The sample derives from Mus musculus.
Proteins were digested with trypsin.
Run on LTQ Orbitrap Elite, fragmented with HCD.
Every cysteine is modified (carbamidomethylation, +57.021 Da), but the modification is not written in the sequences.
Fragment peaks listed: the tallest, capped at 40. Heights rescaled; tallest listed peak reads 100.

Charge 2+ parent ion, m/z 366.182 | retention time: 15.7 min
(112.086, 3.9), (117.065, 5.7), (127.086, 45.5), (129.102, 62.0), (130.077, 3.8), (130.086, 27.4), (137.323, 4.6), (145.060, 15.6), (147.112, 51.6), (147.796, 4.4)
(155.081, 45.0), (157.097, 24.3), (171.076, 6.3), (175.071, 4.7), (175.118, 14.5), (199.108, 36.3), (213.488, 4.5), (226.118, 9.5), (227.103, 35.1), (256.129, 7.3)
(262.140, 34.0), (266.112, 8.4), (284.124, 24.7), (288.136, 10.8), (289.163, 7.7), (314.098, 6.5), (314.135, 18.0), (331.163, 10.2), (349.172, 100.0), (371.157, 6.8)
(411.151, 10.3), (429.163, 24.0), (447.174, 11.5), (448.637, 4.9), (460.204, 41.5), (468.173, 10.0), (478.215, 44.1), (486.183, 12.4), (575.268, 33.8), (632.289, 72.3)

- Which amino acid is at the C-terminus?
  Lysine (K)

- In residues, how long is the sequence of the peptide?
  Peptide length = 7 residues.

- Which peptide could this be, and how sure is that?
  VGPESDK
Probability: 99%
Alternatives: -

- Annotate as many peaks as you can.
  147.112: y(1), 262.140: y(2), 349.172: y(3), 478.215: y(4), 575.268: y(5), 288.136: y(5)^2+, 632.289: y(6), 157.097: b(2), 130.086: y(1)-NH3, 331.163: y(3)-H2O, 460.204: y(4)-H2O, 129.102: a(2), 127.086: int(GP-CO), 155.081: int(GP), 199.108: int(PE-CO), 227.103: int(PE), 266.112: int(GPE-H2O), 284.124: int(GPE), 314.135: int(PES), 371.157: int(GPES), 429.163: int(PESD)

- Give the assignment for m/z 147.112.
  The peak at m/z 147.112 is the ion y(1), which here means the last residue (K), charge 1+.

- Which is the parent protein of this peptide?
  Fibrinogen gamma chain (Fgg, Q8VCM7), residues 292 to 298.

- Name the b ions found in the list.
  b2.

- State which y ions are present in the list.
  y1, y2, y3, y4, y5 and y6.